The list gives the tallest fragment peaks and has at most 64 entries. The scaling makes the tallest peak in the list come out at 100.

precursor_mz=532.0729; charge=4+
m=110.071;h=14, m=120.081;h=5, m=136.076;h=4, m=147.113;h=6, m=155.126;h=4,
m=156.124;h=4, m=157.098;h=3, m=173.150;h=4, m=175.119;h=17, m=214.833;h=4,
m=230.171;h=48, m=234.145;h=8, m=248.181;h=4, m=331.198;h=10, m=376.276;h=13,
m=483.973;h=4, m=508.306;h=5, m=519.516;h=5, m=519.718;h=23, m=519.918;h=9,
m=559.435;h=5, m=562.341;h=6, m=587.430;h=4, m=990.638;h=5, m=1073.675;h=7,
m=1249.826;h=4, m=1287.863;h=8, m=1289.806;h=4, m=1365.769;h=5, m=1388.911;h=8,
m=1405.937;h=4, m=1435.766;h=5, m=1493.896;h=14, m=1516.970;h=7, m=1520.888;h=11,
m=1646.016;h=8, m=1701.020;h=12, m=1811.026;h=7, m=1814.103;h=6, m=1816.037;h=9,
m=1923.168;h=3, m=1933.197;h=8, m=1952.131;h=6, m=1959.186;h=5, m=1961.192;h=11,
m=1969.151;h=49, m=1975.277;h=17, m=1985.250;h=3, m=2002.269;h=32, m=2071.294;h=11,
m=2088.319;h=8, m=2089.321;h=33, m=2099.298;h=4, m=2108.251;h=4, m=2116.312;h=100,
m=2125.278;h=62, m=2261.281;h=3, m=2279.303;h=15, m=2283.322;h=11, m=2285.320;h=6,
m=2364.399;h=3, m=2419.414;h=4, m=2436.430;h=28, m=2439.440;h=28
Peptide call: (+229.16)-K(+229.16)QAEEIGEK(+229.16)LHR, probability 90%
Modifications: a TMT 6/10/11-plex tag on the N-terminus, a TMT 6/10/11-plex tag on K1 and a TMT 6/10/11-plex tag on K9; Formula: C85[13C]12H164N23[15N]3O26; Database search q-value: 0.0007; Protein match: Plectin (PLEC, Q15149); Location: 2545-2556; Measured neutral mass: 2124.262 Da; Order not shown by the fragments: Q2-K9
Peak annotations: 110.071 Imm-H, 175.119 y1, 230.171 whole tag, 559.435 a1, 587.430 b1, 1701.020 b9, 1814.103 b10, 2125.278 parent

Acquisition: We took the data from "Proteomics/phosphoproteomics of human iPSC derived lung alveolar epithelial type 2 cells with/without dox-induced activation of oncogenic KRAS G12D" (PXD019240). In terms of species, the sample is from Homo sapiens. Conditions of this sample: strain: iPSC line with NKX2-1 GFP and SFTPC tdTomato reporters; material: iPSC-derived alveolar epithelial type 2 cells; genotype: doxycycline-inducible KRAS G12D in AAVS1; extract: whole proteome; tmt mix: doxycycline vs vehicle. Enzyme used for proteolysis: trypsin. Instrument used: Q Exactive HF-X. The peak lists were processed by MaxQuant, which moves fragments of known charge to their 1+ m/z.